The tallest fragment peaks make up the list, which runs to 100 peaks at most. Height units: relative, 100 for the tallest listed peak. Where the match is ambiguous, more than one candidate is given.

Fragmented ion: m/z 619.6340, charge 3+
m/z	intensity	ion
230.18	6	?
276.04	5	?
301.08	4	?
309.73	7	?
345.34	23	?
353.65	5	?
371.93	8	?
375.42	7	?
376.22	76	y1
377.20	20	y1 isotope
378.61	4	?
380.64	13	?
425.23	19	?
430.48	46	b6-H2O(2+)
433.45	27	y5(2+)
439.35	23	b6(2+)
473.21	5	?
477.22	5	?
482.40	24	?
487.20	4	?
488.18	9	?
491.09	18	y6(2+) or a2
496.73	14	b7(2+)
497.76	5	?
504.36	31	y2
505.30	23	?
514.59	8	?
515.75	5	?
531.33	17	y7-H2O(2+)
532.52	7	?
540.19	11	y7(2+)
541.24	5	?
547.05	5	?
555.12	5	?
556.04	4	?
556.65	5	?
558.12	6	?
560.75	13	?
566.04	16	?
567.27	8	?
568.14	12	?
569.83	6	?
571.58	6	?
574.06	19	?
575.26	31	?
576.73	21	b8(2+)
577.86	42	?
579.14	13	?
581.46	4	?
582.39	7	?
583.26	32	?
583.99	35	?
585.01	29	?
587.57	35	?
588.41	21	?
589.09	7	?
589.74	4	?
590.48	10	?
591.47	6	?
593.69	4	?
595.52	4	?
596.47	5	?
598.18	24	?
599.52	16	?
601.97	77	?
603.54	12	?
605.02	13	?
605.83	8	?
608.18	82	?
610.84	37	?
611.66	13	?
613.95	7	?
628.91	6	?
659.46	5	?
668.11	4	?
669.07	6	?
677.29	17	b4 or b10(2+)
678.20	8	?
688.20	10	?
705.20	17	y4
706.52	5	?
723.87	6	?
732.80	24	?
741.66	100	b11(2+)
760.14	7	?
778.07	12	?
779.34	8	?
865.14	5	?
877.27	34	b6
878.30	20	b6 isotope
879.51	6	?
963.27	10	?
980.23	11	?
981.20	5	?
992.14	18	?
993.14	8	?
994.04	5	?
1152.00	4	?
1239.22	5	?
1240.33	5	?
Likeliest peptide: (+229.16)-C(+57.02)EGTTVDC(+57.02)SNQK(+229.16) (confidence 0.99)
Formula: C68[13C]8H127N19[15N]2O28S2 | Mass error: -0.4 ppm | Explained intensity: 32% | Bonds covered: 6 of 11 | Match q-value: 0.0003 | From protein: Slit homolog 2 protein (SLIT2, O94813) | Species: Homo sapiens | Order taken from the database: C1-T5, S9-N10

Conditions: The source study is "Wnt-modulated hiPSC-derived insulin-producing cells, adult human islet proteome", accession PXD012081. The specimen is from Homo sapiens. Experimental condition: run type: fraction series; material: hiPSC-derived pancreatic endocrine cells and adult pancreatic islets (mixed in TMT pool); extract: basic pH reversed-phase peptide fraction. enzyme=trypsin. The peptide ions were fragmented by CID; the mass spectrometer was Orbitrap Fusion. Fragment m/z values are accurate only to about 0.5.